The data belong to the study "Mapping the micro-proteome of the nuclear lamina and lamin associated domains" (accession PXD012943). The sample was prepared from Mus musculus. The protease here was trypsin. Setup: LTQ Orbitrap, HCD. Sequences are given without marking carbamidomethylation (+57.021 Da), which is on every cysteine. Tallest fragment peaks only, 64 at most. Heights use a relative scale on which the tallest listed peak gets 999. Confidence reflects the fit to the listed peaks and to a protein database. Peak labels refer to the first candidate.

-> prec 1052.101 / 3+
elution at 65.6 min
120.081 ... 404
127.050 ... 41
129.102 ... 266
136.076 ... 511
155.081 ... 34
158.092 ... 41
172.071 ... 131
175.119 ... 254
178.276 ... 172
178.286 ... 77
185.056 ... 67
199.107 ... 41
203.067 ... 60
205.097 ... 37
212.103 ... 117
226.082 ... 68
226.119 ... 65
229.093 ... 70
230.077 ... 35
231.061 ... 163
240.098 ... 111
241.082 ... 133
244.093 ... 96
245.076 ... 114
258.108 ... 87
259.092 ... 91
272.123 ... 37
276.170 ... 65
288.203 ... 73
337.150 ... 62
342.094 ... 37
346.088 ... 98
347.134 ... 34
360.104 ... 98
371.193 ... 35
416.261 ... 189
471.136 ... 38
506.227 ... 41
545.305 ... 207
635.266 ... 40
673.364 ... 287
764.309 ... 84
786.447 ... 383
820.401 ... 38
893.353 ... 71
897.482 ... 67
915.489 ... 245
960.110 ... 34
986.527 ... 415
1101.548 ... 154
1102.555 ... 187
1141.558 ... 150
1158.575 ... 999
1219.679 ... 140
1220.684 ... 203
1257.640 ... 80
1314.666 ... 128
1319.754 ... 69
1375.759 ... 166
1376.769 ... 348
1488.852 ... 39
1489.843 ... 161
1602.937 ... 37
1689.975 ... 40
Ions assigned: 175.119 (y1 +R); 288.203 (y2 +L); 416.261 (y3 +Q); 545.305 (y4 +E); 673.364 (y5 +Q); 786.447 (y6 +L); 915.489 (y7 +E); 986.527 (y8 +A); 1101.548 (y9 +D); 1158.575 (y10 +G); 1257.640 (y11 +V); 1314.666 (y12 +G); 276.170 (b2 +FK); 506.227 (b4 +DD); 635.266 (b5 +E); 764.309 (b6 +E); 893.353 (b7 +E); 158.092 (y1-NH3); 897.482 (y7-H2O); 1141.558 (y10-NH3); 172.071 (internal NG); 203.067 (internal DD-CO); 226.082 (internal EN-H2O); 231.061 (internal DD); 240.098 (internal QE-H2O); 241.082 (internal EE-H2O); 244.093 (internal EN); 245.076 (internal DE); 258.108 (internal QE); 259.092 (internal EE); 272.123 (internal VGD); 342.094 (internal DDE-H2O); 346.088 (internal DDD); 360.104 (internal DDE); 371.193 (internal ELQ); 120.081 (imm. F); 1102.555 (y9 iso1)
Matches:
* FKDDEEEEDDDDDENGVGDAELQEQLR [very strong, 99%]
Modified residues: none; Chemical formula: C126H188N34O61; Bonds covered: 17 of 26; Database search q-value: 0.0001; Protein match: Zinc finger CCHC domain-containing protein 8 (Zcchc8, Q9CYA6); Precursor neutral mass: 3153.281 Da; Order not shown by the fragments: F1-K2, E8-N15